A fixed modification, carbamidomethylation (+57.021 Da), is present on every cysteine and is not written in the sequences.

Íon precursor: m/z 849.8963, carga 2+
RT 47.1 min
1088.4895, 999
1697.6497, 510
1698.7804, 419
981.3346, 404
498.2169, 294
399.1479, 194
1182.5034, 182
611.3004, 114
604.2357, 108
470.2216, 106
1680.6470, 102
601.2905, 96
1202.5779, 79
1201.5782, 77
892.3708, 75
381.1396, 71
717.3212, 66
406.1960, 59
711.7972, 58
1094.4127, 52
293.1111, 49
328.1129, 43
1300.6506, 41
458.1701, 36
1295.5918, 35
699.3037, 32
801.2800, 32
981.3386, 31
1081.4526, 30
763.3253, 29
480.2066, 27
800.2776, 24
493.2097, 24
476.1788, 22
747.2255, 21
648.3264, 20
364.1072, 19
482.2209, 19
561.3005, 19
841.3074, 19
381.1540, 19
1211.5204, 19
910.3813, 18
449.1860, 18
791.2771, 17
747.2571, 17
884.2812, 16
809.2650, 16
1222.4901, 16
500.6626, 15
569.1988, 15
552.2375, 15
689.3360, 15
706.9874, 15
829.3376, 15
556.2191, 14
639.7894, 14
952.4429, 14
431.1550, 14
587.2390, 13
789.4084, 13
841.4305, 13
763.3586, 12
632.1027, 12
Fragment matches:
1088.4895	y8
1698.7804	p
498.2169	b5
399.1479	b4
611.3004	b6
470.2216	a5
601.2905	y9 2+
1202.5779	y9 13C
1201.5782	y9
892.3708	y6
381.1396	b4-H2O
328.1129	b3
1300.6506	y10
763.3253	y5
480.2066	b5-H2O
789.4084	b8-H2O
Leading candidate: (-17.03)-QESAVIPVECHYQR [high, 90%]
Chemical formula: C73H111N21O24S; Calculated mass: 1697.7832 Da; Share of listed intensity explained: 54%; Cleavages seen: 6 of 13; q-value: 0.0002; Order not fixed by the main ion series: Q1-S3, P7-V8, C10-R14

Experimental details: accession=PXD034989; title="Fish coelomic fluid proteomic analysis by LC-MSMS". The digestion used trypsin. Spectra were acquired on timsTOF Pro.